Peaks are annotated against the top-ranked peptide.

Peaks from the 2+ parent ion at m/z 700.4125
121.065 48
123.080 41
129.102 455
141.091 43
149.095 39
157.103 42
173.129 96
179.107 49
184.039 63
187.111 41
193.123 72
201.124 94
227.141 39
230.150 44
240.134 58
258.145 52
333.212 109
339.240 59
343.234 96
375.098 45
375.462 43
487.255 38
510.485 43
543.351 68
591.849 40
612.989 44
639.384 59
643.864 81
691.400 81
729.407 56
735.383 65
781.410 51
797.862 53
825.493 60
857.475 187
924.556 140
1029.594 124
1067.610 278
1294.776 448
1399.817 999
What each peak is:
333.212 → y3 +KVS
543.351 → y5 +PL
1029.594 → y9
643.864 → y12^2 +SGI
201.124 → b2 +LS
258.145 → b3 +G
729.407 → b7
857.475 → b8 +Q
1067.610 → b10 +PL
1294.776 → b12 +KV
187.111 → y2-H2O
591.849 → y11-NH3^2
240.134 → b3-H2O
639.384 → b12-NH3^2
173.129 → a2
230.150 → a3
691.400 → precursor-H2O^2
1399.817 → precursor
339.240 → int PLK
343.234 → int ITK
487.255 → int TKEQ
Ranking:
1. LSGITKEQPLKVS (prob. 99%)
Chemical formula: C62H110N16O20
Theoretical neutral mass: 1398.8082 Da
Precursor error: +1.6 ppm
Share of listed intensity explained: 68%
Bond coverage: 8 of 12
Source protein: Alpha-1-antiproteinase (SERPINA1, P34955)
Protein positions: 340-352
Organism: Bos taurus
Precursor neutral mass: 1398.810 Da
Residues whose order the peaks leave open: T5-E7, P9-L10, K11-V12

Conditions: Sampled organism(s): Homo sapiens. Immunopeptidomics of patient-derived diffuse intrinsic pontine glioma (DIPG) cell lines to find HLA class I-presented peptide targets for immunotherapy. Four HLA-A*02:01-positive cell lines were lysed and HLA complexes captured sequentially, first with the anti-HLA-A2 antibody BB7.2, then with the pan class I antibody W6/32, giving one run per antibody per line. Peptides analyzed as is, no protease digest.